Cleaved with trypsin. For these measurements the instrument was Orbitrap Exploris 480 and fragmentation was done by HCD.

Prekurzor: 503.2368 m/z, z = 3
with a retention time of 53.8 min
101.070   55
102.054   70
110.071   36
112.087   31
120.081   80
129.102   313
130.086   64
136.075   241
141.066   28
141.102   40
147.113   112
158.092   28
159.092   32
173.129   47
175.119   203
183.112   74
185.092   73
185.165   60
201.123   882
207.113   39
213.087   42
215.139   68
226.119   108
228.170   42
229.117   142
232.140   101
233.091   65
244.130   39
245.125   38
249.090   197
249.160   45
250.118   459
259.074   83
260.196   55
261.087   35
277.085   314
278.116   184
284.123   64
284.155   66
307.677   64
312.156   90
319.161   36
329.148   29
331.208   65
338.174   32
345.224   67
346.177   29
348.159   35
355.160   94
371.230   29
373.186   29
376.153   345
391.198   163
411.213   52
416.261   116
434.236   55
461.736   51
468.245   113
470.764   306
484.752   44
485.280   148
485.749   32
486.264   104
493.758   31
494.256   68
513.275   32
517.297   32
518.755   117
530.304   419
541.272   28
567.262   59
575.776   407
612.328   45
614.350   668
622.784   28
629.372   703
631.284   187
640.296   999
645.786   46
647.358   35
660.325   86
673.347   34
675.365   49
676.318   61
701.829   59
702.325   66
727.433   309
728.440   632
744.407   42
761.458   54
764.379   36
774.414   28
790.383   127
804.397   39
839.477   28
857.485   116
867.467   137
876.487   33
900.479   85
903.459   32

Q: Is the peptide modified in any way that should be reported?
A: No modification to report.

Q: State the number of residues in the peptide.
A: Residue count: 12.

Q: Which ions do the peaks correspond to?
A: [(175.119, "y(1) +R"), (411.213, "y(6)++"), (461.736, "y(7)++ +T"), (518.755, "y(8)++ +N"), (575.776, "y(9)++ +N"), (640.296, "y(10)++ +E"), (229.117, "b(2) +DL"), (158.092, "y(1)-NH3"), (673.347, "y(5)-NH3"), (567.262, "y(9)-NH3++"), (201.123, "a(2)"), (102.054, "imm(E)"), (112.087, "imm(R-NH3)")]

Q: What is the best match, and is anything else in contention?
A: DLENNTMEVMRR [firm, 99%]
Further peaks fit a co-eluting peptide: M(+15.99)EVVNALGR/2 at m/z 502.76, with y(2) 232.140, b(2) 277.085, y(3) 345.224, b(3) 376.153, y(4) 416.261, y(5) 530.304, y(6) 629.372, y(7) 728.440, y(8) 857.485